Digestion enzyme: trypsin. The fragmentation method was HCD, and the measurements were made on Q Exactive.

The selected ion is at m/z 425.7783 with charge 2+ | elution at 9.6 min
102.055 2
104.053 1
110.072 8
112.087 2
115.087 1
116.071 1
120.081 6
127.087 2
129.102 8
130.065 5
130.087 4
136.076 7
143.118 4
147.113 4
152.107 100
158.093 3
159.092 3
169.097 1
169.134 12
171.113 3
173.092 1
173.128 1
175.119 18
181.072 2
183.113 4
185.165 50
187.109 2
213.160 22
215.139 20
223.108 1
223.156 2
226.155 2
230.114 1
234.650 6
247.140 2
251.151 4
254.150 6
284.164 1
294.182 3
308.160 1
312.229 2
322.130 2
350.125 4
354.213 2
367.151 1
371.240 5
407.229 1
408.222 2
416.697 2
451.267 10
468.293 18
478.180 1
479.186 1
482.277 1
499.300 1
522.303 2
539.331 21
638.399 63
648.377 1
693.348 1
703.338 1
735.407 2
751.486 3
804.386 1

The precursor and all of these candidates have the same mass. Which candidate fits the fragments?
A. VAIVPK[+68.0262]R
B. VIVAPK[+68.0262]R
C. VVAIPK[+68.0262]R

Candidate B. Match counts for b and y ions: 5 for A, 8 for B and 4 for C.

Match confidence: confident, 99%
Peaks accounted for:
ion	m/z
y1	175.119
y2	371.240
y3	468.293
y4	539.331
y5	638.399
y6	751.486
b2	213.160
b3	312.229
y1-NH3	158.093
y2-NH3	354.213
y3-NH3	451.267
y4-NH3	522.303
a2	185.165
int. VA-CO	143.118
int. AP	169.097
int. VA	171.113
int. PK[+68.0262]	294.182
R-NH3 immonium	112.087